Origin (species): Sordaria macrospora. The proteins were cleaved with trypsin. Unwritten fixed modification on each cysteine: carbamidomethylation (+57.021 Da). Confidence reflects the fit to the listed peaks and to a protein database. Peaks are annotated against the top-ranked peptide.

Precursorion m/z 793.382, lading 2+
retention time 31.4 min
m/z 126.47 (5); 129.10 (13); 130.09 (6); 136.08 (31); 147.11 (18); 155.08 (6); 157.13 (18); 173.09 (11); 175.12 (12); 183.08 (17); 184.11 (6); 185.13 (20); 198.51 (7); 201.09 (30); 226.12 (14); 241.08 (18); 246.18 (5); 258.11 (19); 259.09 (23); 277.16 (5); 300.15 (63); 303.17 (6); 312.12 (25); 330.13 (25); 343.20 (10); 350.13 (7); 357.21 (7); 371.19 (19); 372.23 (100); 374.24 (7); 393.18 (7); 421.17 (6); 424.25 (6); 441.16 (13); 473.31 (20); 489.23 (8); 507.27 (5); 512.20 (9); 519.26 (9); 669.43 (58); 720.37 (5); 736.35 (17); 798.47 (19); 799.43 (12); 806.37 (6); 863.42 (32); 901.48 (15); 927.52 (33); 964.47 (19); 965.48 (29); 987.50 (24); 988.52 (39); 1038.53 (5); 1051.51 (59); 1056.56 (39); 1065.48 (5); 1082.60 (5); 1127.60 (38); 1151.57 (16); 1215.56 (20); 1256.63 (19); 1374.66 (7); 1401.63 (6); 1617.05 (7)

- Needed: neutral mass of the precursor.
  1584.749 Da, where the mass equals 2 times (m/z − 1.00728).

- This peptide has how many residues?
  14 residues long.

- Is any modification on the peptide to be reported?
  Yes, it has deamidation on Q6.

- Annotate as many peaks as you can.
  {"y1-H2O": 129.10, "y1-NH3": 130.09, "y1": 147.11, "a2": 173.09, "b2-H2O": 183.08, "b2": 201.09, "y2": 246.18, "b3-H2O": 312.12, "b3": 330.13, "y3-NH3": 357.21, "y3": 374.24, "int(PVVQ)": 424.25, "b4-H2O": 441.16, "y4": 473.31, "b5-H2O": 512.20, "y6": 669.43, "y7": 798.47, "y8": 927.52, "y9": 1056.56, "y10": 1127.60, "y11": 1256.63}

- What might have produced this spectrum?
  EAEEAQ(deam)EEPVVQVK (secure)

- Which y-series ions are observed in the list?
  y1, y2, y3, y4, y6, y7, y8, y9, y10 and y11.

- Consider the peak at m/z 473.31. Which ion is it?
  That peak, m/z 473.31, is y4: the last 4 residues (VQVK), charge 1+.

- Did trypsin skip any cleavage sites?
  No, none.

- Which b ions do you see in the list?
  b2 and b3.